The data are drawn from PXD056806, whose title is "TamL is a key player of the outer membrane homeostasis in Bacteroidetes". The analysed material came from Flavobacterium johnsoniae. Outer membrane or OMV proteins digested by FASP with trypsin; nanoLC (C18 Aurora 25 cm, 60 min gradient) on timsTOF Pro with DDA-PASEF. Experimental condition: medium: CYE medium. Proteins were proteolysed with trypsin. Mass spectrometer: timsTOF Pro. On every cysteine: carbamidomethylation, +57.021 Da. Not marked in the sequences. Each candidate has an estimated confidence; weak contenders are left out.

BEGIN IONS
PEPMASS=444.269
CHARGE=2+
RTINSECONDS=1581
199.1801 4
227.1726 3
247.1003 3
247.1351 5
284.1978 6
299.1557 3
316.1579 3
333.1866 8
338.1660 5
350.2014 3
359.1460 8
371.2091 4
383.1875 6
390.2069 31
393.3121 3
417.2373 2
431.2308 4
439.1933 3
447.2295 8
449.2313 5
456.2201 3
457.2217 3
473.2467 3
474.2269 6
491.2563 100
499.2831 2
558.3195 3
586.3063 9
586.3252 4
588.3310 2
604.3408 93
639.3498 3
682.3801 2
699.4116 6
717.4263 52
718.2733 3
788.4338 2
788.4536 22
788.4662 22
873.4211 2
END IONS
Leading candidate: VAIITGASR
Probability correct: 0.99
Modifications: none | Chemical formula: C38H70N12O12 | Theoretical neutral mass: 886.5236 Da | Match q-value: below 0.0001 | Order not fixed by the main ion series: A7-R9
Fragment assignments:
mz,ion
284.1978,b3
316.1579,y3-NH3
333.1866,y3
390.2069,y4
473.2467,y5-H2O
474.2269,y5-NH3
491.2563,y5
586.3252,y6-H2O
604.3408,y6
699.4116,y7-H2O
717.4263,y7
788.4662,y8